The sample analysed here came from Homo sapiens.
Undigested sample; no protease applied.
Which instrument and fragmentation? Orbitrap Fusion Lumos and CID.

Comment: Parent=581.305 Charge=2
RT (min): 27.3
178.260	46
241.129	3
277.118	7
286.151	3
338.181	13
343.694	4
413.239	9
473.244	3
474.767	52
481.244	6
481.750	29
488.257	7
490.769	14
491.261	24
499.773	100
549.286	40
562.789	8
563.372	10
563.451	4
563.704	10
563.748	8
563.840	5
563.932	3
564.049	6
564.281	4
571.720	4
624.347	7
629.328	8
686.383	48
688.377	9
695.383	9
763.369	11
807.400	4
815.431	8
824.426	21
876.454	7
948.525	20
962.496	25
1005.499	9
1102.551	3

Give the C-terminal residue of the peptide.
Y, tyrosine.

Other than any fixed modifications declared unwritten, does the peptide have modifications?
Modifications to report: none.

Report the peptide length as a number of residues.
Its length is 9 residues.

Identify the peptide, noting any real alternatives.
REIPQAERY (0.99)

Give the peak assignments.
b2+ at 286.151 | y2+ at 338.181 | b8++ at 490.769 | b5+ at 624.347 | b6+ at 695.383 | y6+ at 763.369 | b7-NH3+ at 807.400 | b7+ at 824.426 | y7+ at 876.454 | y8+ at 1005.499

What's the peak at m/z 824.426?
mz=824.426; ion=b7+; description=the first 7 residues (REIPQAE), charge 1+

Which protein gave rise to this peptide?
Catenin delta-1 (CTNND1, O60716), residues 592 to 600.

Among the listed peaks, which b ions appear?
b2, b5, b6, b7 and b8.

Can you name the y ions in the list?
y2, y6, y7 and y8.